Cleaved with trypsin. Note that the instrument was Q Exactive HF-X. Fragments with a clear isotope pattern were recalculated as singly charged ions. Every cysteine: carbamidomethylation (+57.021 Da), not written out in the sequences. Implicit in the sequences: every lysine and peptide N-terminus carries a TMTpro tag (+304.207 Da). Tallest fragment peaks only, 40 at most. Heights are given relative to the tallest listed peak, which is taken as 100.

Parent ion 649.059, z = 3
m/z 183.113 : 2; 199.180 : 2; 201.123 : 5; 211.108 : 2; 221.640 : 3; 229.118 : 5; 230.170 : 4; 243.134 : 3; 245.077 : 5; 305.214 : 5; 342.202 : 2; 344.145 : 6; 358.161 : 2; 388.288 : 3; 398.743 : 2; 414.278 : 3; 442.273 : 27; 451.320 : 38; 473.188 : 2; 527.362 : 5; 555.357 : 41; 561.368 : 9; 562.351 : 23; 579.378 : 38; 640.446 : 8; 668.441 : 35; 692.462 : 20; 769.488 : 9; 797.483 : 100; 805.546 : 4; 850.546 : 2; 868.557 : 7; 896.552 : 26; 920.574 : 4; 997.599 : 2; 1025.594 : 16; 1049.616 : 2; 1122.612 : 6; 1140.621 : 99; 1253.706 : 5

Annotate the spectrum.
797.483 (b4); 1140.621 (b7); 555.357 (b2); 579.378 (y2); 451.320 (y1); 668.441 (b3); 442.273 (b1); 896.552 (b5); 562.351 (y2-NH3); 692.462 (y3); 1025.594 (b6); 561.368 (y2-H2O); 769.488 (a4); 640.446 (a3); 868.557 (a5); 344.145 (int. VED); 1122.612 (b7-H2O); 305.214 (tag ion); 229.118 (int. EV); 527.362 (a2); 245.077 (int. ED); 1253.706 (b8); 201.123 (int. EV-CO); 805.546 (y4); 920.574 (y5); 414.278 (a1); 243.134 (int. LE); 221.640 (b1²⁺); 473.188 (int. EVED); 358.161 (int. EVE); 997.599 (a6); 1049.616 (y6); 211.108 (int. EV-H2O); 342.202 (int. LEV)

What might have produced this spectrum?
HLLEVEDLLQK
P(correct): 0.99

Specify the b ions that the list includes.
b1, b2, b3, b4, b5, b6, b7 and b8.